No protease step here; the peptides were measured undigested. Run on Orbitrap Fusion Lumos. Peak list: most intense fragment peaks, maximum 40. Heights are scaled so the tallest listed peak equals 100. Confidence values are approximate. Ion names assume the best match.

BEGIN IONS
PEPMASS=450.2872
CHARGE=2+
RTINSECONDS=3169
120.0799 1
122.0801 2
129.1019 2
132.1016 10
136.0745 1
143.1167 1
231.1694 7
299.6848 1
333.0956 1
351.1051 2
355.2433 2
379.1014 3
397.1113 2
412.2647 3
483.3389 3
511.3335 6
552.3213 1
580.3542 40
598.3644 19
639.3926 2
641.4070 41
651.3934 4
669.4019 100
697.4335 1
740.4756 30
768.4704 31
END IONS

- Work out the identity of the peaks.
  132.10 -> y1; 231.17 -> y2; 355.24 -> b3; 412.26 -> b4; 511.33 -> b5; 598.36 -> b6; 299.68 -> b6²⁺; 669.40 -> b7; 768.47 -> b8; 580.35 -> b6-H2O; 651.39 -> b7-H2O; 483.34 -> a5; 641.41 -> a7; 740.48 -> a8

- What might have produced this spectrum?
  RVVGVSAVL
Confidence: secure
Could also be: nothing close

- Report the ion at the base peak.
  Ion: b7. m/z: 669.4019. Corresponds to the first 7 residues (RVVGVSA), charge 1+.

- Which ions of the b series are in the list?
  b3, b4, b5, b6, b7 and b8.

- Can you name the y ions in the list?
  y1 and y2.